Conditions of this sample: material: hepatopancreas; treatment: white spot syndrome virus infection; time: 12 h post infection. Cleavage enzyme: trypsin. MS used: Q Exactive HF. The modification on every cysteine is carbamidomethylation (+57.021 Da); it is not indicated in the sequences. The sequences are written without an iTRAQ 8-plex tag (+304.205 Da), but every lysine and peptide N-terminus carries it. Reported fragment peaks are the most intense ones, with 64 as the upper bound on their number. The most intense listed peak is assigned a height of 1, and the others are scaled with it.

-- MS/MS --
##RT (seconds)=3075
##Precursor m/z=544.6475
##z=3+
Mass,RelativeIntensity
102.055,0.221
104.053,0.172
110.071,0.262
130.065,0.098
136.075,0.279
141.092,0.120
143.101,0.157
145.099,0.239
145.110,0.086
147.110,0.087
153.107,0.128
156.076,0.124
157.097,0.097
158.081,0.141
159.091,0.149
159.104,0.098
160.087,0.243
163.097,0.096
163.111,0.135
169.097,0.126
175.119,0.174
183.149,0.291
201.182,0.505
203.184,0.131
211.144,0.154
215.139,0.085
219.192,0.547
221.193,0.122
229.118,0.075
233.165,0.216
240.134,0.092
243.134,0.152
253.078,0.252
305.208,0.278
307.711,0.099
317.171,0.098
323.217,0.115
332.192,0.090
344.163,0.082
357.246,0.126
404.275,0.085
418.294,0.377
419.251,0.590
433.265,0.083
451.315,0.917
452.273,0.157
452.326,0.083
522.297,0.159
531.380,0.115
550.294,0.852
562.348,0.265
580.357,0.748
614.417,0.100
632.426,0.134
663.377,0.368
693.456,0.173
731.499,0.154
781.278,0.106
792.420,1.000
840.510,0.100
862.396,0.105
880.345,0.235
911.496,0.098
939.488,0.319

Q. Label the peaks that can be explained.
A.
y1 +K	451.315
y2 +E	580.357
y4 +FL	840.510
b1 +N	419.251
b2 +M	550.294
b3 +L	663.377
b4 +E	792.420
b5 +F	939.488
y2-H2O	562.348
a2	522.297
a5	911.496
internal LE-CO	215.139
internal LE	243.134
imm. E	102.055
imm. M	104.053

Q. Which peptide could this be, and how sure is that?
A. NMLEFLEK, probability 0.99

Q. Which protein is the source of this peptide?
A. Dystonin (C7M84_001424, A0A423TTR8), residues 2893 to 2900.

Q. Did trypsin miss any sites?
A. Missed cleavages: none.

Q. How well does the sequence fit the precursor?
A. From the calculated m/z, 544.6477, an error of -0.4 ppm follows.

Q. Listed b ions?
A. b1, b2, b3, b4 and b5.